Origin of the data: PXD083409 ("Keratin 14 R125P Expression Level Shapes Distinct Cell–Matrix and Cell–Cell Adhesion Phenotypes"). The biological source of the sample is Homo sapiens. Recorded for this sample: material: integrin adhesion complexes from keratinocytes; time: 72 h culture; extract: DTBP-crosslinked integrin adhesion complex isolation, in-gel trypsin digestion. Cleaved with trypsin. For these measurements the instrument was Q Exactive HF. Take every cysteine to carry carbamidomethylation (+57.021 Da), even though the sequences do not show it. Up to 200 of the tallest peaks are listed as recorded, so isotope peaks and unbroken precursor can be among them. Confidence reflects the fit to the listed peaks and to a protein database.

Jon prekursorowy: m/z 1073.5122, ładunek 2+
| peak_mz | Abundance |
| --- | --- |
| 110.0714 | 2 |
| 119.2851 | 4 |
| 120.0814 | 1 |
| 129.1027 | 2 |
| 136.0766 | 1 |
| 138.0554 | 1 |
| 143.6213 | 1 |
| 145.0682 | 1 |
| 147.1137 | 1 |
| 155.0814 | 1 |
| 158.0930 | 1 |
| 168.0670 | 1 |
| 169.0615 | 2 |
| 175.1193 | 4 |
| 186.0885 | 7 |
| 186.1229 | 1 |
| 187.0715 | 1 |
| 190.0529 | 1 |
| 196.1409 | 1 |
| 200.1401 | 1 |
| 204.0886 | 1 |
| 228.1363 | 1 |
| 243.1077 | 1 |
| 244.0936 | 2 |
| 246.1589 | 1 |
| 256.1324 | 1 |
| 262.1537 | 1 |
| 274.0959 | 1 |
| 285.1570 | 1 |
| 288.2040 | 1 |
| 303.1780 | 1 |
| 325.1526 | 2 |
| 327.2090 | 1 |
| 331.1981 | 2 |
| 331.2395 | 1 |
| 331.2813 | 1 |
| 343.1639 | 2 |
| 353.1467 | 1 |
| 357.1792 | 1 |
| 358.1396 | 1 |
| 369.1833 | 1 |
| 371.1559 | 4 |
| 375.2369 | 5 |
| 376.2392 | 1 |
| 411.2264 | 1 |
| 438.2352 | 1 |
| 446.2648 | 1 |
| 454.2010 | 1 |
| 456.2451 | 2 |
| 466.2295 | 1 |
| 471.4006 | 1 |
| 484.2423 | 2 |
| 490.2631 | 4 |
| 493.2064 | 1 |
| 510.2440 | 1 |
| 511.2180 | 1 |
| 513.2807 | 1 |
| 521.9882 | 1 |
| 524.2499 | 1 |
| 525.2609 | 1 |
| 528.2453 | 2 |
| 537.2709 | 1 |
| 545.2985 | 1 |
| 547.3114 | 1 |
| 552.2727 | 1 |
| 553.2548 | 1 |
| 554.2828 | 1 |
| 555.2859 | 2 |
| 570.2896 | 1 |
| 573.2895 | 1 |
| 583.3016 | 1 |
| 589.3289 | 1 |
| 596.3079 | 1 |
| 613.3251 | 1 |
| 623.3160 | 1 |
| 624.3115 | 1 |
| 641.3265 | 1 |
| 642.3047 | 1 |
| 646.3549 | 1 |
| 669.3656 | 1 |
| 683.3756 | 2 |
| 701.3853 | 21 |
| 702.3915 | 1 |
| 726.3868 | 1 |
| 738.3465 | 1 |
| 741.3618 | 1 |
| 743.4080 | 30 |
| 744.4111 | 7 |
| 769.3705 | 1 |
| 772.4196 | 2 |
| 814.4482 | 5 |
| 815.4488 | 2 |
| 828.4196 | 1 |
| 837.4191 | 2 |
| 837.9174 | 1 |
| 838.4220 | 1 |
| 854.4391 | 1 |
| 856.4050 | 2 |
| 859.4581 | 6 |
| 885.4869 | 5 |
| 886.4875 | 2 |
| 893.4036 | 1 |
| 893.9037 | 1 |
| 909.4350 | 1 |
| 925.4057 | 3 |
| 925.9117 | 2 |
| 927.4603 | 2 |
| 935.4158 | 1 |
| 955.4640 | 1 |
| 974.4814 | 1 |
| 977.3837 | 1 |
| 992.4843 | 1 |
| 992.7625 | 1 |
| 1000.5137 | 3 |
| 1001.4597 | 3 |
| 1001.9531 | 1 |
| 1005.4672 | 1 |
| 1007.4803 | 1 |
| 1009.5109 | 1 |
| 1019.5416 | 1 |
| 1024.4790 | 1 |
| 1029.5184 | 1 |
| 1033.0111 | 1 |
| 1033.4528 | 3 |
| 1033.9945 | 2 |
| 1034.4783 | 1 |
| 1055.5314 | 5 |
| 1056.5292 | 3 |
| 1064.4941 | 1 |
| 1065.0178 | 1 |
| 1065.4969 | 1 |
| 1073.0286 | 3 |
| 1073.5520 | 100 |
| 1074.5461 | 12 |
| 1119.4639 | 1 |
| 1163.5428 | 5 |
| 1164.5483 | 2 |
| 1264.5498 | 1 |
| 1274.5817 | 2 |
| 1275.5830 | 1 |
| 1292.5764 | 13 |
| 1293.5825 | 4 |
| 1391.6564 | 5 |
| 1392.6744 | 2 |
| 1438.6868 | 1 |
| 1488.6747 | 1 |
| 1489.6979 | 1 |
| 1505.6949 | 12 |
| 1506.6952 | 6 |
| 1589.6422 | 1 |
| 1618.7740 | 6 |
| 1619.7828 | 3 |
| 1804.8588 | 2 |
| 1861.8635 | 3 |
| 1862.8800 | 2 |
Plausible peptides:
1. GQVGGEINVEM(diox)DAAPGVDLSR (90%)
Modifications: dioxidation on M11
Precursor mass error: +4.2 ppm
Backbone bonds with an ion: 18 of 20
Residues the ladder does not order: G1-Q2, G5-E6
Interpreted peaks:
| m/z | ion |
|---|---|
| 155.0814 | internal PG |
| 158.0930 | a2 |
| 169.0615 | b2-NH3 |
| 175.1193 | y1 |
| 186.0885 | b2 |
| 187.0715 | internal GE |
| 200.1401 | internal QV-CO |
| 228.1363 | internal QV |
| 244.0936 | internal GGE |
| 262.1537 | y2 |
| 285.1570 | b3 |
| 325.1526 | b4-NH3 |
| 343.1639 | internal NVE |
| 357.1792 | internal EIN |
| 375.2369 | y3 |
| 376.2392 | y3 13C |
| 456.2451 | internal EINV |
| 490.2631 | y4 |
| 511.2180 | b6-NH3 |
| 528.2453 | b6 |
| 589.3289 | y5 |
| 623.3160 | b7-H2O |
| 624.3115 | b7-NH3 |
| 641.3265 | b7 |
| 646.3549 | y6 |
| 726.3868 | y7-NH3 |
| 738.3465 | b8-NH3 |
| 743.4080 | y7 |
| 744.4111 | y7 13C |
| 814.4482 | y8 |
| 815.4488 | y8 13C |
| 837.4191 | b9-NH3 |
| 838.4220 | b9-NH3 13C |
| 854.4391 | b9 |
| 885.4869 | y9 |
| 886.4875 | y9 13C |
| 1000.5137 | y10 |
| 1064.4941 | precursor-H2O++ |
| 1163.5428 | y11 |
| 1164.5483 | y11 13C |
| 1274.5817 | y12-H2O |
| 1275.5830 | y12-H2O 13C |
| 1292.5764 | y12 |
| 1293.5825 | y12 13C |
| 1391.6564 | y13 |
| 1488.6747 | y14-NH3 |
| 1505.6949 | y14 |
| 1506.6952 | y14 13C |
| 1618.7740 | y15 |
| 1619.7828 | y15 13C |
| 1804.8588 | y17 |
| 1861.8635 | y18 |
| 1862.8800 | y18 13C |